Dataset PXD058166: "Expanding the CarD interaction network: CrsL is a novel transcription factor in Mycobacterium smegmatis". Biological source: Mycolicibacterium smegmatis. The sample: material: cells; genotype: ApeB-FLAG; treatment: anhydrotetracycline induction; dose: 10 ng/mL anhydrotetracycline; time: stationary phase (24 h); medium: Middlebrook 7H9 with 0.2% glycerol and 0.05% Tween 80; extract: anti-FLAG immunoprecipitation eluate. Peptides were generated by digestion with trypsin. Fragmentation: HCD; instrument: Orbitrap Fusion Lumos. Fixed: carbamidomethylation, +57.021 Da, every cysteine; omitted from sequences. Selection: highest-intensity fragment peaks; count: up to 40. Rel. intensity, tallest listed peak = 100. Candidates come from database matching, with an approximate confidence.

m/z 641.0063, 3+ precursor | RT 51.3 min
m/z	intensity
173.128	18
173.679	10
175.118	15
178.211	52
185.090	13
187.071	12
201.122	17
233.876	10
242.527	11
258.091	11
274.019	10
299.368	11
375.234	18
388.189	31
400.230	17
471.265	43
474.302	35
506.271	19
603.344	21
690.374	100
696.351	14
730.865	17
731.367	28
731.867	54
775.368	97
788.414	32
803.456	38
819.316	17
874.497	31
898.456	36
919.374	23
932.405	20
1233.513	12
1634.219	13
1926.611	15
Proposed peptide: VGSLNSLSGTMAISEVTVR (0.90)
Theoretical neutral mass: 1919.9986 Da; Share of listed intensity explained: 32%; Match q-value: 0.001; Protein match: Extracellular ligand-binding receptor (MSMEI_2907, I7G843); Precursor neutral mass: 1919.997 Da
Interpreted peaks:
  175.118 y1
  375.234 y3
  474.302 y4
  603.344 y5
  690.374 y6
  803.456 y7
  874.497 y8
  898.456 b10-H2O